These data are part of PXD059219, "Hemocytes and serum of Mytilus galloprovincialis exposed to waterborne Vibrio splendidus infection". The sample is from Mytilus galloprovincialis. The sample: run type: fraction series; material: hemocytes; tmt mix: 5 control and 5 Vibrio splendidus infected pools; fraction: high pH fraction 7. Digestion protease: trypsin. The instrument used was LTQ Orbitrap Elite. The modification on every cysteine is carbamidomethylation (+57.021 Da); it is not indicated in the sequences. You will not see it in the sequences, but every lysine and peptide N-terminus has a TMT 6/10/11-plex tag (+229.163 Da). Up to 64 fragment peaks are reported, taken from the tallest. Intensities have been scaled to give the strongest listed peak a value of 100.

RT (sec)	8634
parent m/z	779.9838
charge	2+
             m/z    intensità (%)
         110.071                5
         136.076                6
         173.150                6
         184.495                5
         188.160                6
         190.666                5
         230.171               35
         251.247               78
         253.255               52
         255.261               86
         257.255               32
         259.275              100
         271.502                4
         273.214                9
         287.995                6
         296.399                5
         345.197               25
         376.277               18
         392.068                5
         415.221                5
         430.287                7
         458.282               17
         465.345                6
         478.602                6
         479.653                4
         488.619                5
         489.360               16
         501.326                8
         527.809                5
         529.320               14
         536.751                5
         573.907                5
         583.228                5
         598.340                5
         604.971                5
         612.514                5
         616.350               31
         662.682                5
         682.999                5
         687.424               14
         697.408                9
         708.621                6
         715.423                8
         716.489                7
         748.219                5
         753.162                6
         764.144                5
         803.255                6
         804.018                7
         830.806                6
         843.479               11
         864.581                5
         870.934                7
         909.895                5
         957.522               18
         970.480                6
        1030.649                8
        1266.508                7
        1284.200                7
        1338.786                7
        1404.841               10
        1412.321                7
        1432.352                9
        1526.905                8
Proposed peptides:
#1 DLASVQNLLK: 0.99
Calculated monoisotopic mass: 1557.9496 Da | Mass error: +2.2 ppm | Matched intensity: 30% | Observed mass: 1557.953 Da | Order taken from the database: none
Interpreted peaks: y1 +K at 376.277, y2 +L at 489.360, y4 +NL at 716.489, y7 +SVQ at 1030.649, b1 +D at 345.197, b2 +L at 458.282, b3 +A at 529.320, b4 +S at 616.350, b5 +V at 715.423, b6 +Q at 843.479, b7 +N at 957.522, b4-18 at 598.340, b5-18 at 697.408, a2 at 430.287, a3 at 501.326, a5 at 687.424, whole tag at 230.171